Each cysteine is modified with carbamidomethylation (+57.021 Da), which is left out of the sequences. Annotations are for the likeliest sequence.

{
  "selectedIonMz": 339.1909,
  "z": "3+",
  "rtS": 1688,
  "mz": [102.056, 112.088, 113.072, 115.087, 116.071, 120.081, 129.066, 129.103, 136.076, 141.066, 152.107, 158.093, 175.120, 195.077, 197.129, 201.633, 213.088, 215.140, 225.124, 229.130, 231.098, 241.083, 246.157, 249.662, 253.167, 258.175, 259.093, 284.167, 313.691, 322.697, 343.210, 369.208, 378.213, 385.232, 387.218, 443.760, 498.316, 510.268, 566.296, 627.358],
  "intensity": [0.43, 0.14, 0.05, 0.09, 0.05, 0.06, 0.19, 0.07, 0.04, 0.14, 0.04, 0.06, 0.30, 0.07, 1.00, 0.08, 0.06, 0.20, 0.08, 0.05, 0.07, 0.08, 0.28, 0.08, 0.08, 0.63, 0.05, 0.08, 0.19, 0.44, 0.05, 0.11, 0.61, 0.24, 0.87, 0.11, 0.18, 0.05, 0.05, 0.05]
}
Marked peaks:
102.06: a1
112.09: imm R-NH3
158.09: y1-NH3
175.12: y1
201.63: y3 2+
215.14: a2
225.12: b2-H2O
229.13: y2-NH3
231.10: EE-CO internal
241.08: EE-H2O internal
246.16: y2
249.66: y4-NH3 2+
258.18: y4 2+
259.09: EE internal
313.69: y5-H2O 2+
322.70: y5 2+
378.21: y6-H2O 2+
385.23: y3-NH3
387.22: y6 2+
443.76: y7 2+
498.32: y4-NH3
627.36: y5-NH3
Possible sequences:
#1 ELEELRAR, probability 0.99
PTMs: none
Chemical formula: C42H74N14O15
Calculated monoisotopic mass: 1014.5458 Da
Error: +5.0 ppm
Protein's organism: Equus caballus
Measured neutral mass: 1014.551 Da
Order taken from the database: none

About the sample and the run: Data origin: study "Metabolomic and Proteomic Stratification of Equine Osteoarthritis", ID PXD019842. The analysed material came from Equus caballus. Proteins were cut into peptides with trypsin. Spectra were acquired on Q Exactive.